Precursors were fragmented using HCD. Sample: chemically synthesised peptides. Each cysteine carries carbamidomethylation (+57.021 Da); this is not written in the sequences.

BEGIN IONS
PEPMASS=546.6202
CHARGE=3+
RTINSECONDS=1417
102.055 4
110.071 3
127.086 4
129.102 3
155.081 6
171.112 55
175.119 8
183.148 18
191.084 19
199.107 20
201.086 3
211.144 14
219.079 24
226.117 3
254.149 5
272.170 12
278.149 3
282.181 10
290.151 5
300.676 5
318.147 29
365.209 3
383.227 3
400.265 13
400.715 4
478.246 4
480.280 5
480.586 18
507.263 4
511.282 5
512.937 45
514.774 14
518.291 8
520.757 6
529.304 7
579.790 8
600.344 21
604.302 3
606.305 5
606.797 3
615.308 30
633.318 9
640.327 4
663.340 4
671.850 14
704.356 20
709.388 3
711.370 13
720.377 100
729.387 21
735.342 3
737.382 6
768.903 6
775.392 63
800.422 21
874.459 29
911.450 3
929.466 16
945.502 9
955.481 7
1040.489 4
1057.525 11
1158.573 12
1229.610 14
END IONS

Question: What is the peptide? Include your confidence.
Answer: TPPLATQEAEAEKPR
Probability correct: 0.99
Lower-ranked matches: none found

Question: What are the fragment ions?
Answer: immonium E (102.055) | a2 (171.112) | y1 (175.119) | internal-PL-CO (183.148) | b2 (199.107) | internal-EA (201.086) | internal-PL (211.144) | y2 (272.170) | b3-H2O (278.149) | internal-PLA (282.181) | y5^2+ (300.676) | internal-PLAT (383.227) | y3 (400.265) | y7^2+ (400.715) | b5 (480.280) | y13^3+ (480.586) | internal-PLATQ (511.282) | y14^3+ (512.937) | y9-NH3^2+ (520.757) | y4 (529.304) | y10^2+ (579.790) | y5 (600.344) | y11-H2O^2+ (606.305) | y11-NH3^2+ (606.797) | y11^2+ (615.308) | internal-PLATQE (640.327) | y12-NH3^2+ (663.340) | y12^2+ (671.850) | b7 (709.388) | y6-H2O (711.370) | y13^2+ (720.377) | y6 (729.387) | y14^2+ (768.903) | y7 (800.422) | y8-H2O (911.450) | y8 (929.466) | y9-NH3 (1040.489) | y9 (1057.525) | y10 (1158.573) | y11 (1229.610)